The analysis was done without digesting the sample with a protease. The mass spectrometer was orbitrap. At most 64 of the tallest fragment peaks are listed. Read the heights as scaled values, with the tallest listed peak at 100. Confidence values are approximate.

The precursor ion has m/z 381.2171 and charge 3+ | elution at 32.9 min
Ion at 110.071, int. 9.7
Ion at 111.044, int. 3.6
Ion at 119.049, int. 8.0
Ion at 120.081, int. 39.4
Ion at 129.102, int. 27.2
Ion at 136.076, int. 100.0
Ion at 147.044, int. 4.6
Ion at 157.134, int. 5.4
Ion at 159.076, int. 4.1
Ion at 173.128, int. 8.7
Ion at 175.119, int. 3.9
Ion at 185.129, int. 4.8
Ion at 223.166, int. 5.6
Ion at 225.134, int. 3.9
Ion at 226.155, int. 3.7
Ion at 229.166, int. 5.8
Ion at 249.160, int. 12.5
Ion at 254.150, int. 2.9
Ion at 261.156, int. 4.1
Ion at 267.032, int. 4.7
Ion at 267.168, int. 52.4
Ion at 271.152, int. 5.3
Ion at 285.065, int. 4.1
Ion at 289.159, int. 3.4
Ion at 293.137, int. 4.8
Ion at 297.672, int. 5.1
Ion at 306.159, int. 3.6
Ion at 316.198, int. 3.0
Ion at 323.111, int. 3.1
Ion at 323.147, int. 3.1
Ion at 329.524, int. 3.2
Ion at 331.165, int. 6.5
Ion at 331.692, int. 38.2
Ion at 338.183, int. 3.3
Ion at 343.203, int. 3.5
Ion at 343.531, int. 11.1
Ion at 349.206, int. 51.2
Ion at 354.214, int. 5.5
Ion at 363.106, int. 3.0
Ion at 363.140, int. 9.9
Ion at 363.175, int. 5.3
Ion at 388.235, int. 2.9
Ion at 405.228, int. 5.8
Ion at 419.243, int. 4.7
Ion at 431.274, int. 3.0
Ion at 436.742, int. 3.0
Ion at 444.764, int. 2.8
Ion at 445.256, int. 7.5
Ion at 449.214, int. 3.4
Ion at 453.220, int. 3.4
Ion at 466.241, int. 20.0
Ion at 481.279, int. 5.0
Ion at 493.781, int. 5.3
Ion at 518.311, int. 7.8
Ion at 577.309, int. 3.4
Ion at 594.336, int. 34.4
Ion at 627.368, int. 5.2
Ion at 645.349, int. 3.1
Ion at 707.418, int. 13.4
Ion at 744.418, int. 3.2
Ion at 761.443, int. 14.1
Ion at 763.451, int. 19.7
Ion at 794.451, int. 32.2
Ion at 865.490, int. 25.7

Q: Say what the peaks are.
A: {"y2+": 338.183, "y3+": 466.241, "y4+": 594.336, "y4++": 297.672, "y5+": 707.418, "y5++": 354.214, "y6+": 794.451, "y7+": 865.490, "y3-NH3+": 449.214, "y4-NH3+": 577.309, "y4-NH3++": 289.159, "y8-NH3++": 481.279, "a2+": 249.160, "imm. Y": 136.076}

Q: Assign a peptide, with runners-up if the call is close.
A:
- YIASLKQRY | 99%

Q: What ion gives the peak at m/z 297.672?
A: m/z: 297.672 | Ion: y4++ | Description: the last 4 residues (KQRY), charge 2+

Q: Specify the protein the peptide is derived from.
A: Proteasome subunit alpha type-7 (PSMA7, O14818), residues 110 to 118.

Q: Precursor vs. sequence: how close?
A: The calculated m/z is 381.2170, so the error is +0.3 ppm.